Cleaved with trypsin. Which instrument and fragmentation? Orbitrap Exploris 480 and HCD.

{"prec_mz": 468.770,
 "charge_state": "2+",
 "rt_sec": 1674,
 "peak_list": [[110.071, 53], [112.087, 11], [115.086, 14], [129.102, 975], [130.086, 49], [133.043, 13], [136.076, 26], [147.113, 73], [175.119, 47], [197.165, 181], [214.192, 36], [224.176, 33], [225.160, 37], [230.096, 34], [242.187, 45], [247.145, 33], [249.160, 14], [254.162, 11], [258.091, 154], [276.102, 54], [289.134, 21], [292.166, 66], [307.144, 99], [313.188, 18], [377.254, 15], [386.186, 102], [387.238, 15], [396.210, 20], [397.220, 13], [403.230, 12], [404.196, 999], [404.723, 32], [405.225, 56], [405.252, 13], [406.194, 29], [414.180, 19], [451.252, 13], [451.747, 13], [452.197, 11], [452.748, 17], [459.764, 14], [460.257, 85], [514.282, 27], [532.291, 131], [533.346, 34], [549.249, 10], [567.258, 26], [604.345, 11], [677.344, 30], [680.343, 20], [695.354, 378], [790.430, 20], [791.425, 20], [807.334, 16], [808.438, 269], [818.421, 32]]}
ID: KIYKPC(+57.02)K
Assignment confidence: near certain
Calculated monoisotopic mass: 935.5263 Da
Intensity explained: 83%
Bond coverage: 6 of 6
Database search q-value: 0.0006
Measured neutral mass: 935.525 Da
Peak labels: 404.196 (y3) | 129.102 (y1-H2O) | 695.354 (y5) | 808.438 (y6) | 258.091 (PC(+57.02) internal) | 532.291 (y4) | 386.186 (y3-H2O) | 307.144 (y2) | 460.257 (precursor-NH3++) | 147.113 (y1) | 292.166 (YK internal) | 130.086 (y1-NH3) | 242.187 (b2) | 225.160 (b2-NH3) | 214.192 (a2) | 230.096 (PC(+57.02)-CO internal) | 533.346 (b4) | 224.176 (b2-H2O) | 404.723 (y6++) | 514.282 (y4-H2O) | 136.076 (immonium Y) | 289.134 (y2-H2O) | 790.430 (b6) | 396.210 (y6-NH3++) | 387.238 (b3-H2O) | 377.254 (a3) | 459.764 (precursor-H2O++) | 133.043 (immonium C(cam)) | 405.252 (b3) | 549.249 (YKPC(+57.02) internal)